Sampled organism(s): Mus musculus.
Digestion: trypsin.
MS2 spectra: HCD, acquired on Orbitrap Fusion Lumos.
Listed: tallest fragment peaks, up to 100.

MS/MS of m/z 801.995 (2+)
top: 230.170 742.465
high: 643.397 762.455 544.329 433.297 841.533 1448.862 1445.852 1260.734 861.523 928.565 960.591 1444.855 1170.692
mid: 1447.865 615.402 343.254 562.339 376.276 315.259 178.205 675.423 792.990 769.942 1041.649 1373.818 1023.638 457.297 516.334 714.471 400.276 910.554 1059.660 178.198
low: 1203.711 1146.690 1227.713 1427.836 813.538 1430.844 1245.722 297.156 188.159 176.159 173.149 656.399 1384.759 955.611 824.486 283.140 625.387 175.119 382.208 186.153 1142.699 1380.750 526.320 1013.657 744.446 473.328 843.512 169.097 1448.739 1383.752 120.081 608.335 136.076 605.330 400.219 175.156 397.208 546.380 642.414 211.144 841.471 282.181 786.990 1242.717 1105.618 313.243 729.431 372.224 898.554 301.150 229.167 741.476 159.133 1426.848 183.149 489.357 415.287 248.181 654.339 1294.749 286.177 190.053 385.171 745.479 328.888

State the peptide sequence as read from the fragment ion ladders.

The neutral mass of the precursor (m/z 801.995, 2+) is 1601.975 Da.

We read the y series from the C-terminus, starting from water plus a proton (19.018):
y1 376.276: +357.258 = K(+229.16)
y2 433.297: +57.021 = G
y3 562.339: +129.042 = E
y4 675.423: +113.084 = L/I
y5 762.455: +87.032 = S
y6 861.523: +99.068 = V
y7 960.591: +99.068 = V
y8 1059.660: +99.069 = V
y9 1146.690: +87.030 = S
y10 1203.711: +57.021 = G
y11 1260.734: +57.023 = G
Spacing between the final y ion and MH+: 342.25 = L/I with the terminal +229.16

Starting from a proton (1.007), the b series reads from the N-terminus:
b1 343.254: +342.247 = L/I with the terminal +229.16
b2 400.276: +57.022 = G
b3 457.297: +57.021 = G
b4 544.329: +87.032 = S
b5 643.397: +99.068 = V
b6 742.465: +99.068 = V
b7 841.533: +99.068 = V
b8 928.565: +87.032 = S
b9 1041.649: +113.084 = L/I
b10 1170.692: +129.043 = E
b11 1227.713: +57.021 = G
The last b ion falls 357.26 short of MH+ minus water, which corresponds to K(+229.16)

Peptide match (+229.16)-LGGSVVVSLEGK(+229.16); calc. mass 1601.976 Da. The masses do not tell L from I, so that choice is not read from the ladders.

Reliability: confident, 99%
Peak annotations: {"cleaved tag": 230.170, "SVV internal": 286.177, "GGSV internal": 301.150, "a1": 315.259, "b1": 343.254, "y1": 376.276, "b2": 400.276, "y2-H2O": 415.287, "y2": 433.297, "b3": 457.297, "a4": 516.334, "b4-H2O": 526.320, "b4": 544.329, "y3": 562.339, "a5": 615.402, "b5-H2O": 625.387, "b5": 643.397, "y4": 675.423, "a6": 714.471, "b6": 742.465, "y5-H2O": 744.446, "y5": 762.455, "prec-H2O^2": 792.990, "a7": 813.538, "b7": 841.533, "y6-H2O": 843.512, "y6": 861.523, "b8-H2O": 910.554, "b8": 928.565, "y7": 960.591, "a9": 1013.657, "b9-H2O": 1023.638, "b9": 1041.649, "y8": 1059.660, "a10": 1142.699, "y9": 1146.690, "b10": 1170.692, "y10": 1203.711, "b11": 1227.713, "y11-H2O": 1242.717, "y11": 1260.734}